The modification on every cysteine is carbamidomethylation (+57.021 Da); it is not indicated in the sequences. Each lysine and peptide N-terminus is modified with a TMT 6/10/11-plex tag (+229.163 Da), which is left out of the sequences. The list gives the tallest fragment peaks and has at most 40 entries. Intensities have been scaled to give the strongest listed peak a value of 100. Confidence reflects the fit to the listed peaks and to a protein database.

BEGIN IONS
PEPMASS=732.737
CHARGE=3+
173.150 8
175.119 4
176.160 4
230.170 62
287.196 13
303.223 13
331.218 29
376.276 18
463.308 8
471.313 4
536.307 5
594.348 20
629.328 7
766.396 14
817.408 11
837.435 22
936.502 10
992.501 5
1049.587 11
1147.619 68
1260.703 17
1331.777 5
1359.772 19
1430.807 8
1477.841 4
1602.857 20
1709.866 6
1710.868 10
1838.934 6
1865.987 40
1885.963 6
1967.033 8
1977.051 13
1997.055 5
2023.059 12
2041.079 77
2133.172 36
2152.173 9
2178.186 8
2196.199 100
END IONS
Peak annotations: {"376.276": "y1 +K", "463.308": "y2 +S", "594.348": "y3 +M", "766.396": "y5 +GD", "837.435": "y6 +A", "936.502": "y7 +V", "1049.587": "y8 +I", "1865.987": "y13", "331.218": "b1 +T", "1147.619": "b6", "1260.703": "b7 +I", "1359.772": "b8 +V", "1430.807": "b9 +A", "1602.857": "b11 +GD", "303.223": "a1", "1331.777": "a8", "2196.199": "p", "817.408": "internal PSCKD", "230.170": "intact tag"}
Candidates, best first:
1. TPSCKDIVAGDMSK	99%
Modifications: only the fixed ones
Formula: C85[13C]12H165N20[15N]3O29S2
Theoretical neutral mass: 2195.1899 Da
Intensity explained: 67%
Bonds covered: 8 of 13
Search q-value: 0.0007
Protein match: Lymphocyte-specific protein 1 (LSP1, P33241)
Location: 280-293
Organism: Homo sapiens

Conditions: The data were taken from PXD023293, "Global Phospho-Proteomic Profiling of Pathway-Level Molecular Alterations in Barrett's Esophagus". Species sampled: Homo sapiens. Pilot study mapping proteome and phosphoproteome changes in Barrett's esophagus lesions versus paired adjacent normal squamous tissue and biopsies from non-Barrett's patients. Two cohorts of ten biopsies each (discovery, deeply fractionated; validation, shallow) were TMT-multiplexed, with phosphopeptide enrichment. Recorded for this sample: material: esophageal biopsy; multiplexed: Barrett's esophagus, paired adjacent normal and non-Barrett's control biopsies. The peptides result from digestion with trypsin. Acquired on Q Exactive HF-X. Peaks come from MaxQuant's processed lists, in which most multiply charged fragments are given as 1+.